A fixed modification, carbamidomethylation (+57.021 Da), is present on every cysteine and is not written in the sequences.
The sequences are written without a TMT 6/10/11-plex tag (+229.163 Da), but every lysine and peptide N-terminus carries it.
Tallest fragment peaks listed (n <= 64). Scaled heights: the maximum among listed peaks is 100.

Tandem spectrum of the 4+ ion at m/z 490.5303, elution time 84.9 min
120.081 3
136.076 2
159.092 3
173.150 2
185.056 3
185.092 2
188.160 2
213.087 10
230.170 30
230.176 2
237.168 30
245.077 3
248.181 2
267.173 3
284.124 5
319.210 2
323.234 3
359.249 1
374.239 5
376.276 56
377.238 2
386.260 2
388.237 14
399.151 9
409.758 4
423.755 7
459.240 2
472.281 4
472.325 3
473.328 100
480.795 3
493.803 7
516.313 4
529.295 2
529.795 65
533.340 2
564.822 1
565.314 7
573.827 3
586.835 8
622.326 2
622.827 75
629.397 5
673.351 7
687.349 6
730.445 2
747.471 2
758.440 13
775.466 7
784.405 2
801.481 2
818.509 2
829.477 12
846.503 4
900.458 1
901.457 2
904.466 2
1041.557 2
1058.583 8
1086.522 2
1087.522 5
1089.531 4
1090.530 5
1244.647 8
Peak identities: 376.276 (y1) | 473.328 (y2) | 237.168 (y2++) | 377.238 (b1) | 533.340 (b2) | 267.173 (b2++) | 775.466 (b4) | 388.237 (b4++) | 846.503 (b5) | 423.755 (b5++) | 472.281 (b6++) | 1058.583 (b7) | 529.795 (b7++) | 565.314 (b8++) | 1244.647 (b9) | 622.827 (b9++) | 687.349 (b10++) | 359.249 (y1-NH3) | 516.313 (b2-NH3) | 629.397 (b3-NH3) | 758.440 (b4-NH3) | 829.477 (b5-NH3) | 1041.557 (b7-NH3) | 747.471 (a4) | 818.509 (a5) | 185.092 (int(PD-CO)) | 213.087 (int(PD)) | 245.077 (int(DE)) | 284.124 (int(APD)) | 399.151 (int(PDAD)) | 120.081 (immonium F) | 230.170 (cleaved tag)
Assignment: FRLEAPDADELPK
Certainty: 99%
Formula: C83[13C]8H145N19[15N]2O26 | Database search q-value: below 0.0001 | Protein: Aconitate hydratase, mitochondrial (ACO2, Q99798) | Position in protein: 522-534 | Taxon: Homo sapiens | Residues the ladder does not order: L3-E4

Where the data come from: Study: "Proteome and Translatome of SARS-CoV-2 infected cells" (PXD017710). The sample was obtained from Homo sapiens. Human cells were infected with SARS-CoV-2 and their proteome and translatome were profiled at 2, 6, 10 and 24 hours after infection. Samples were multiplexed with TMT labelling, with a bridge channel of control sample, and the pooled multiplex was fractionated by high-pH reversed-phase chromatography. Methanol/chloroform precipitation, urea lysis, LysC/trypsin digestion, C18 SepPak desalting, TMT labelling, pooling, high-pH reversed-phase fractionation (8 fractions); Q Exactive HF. Recorded for this sample: run type: fraction series; material: cells; fraction: 4. Protein cleavage by trypsin. Mass spectrometer Q Exactive HF, fragmentation HCD.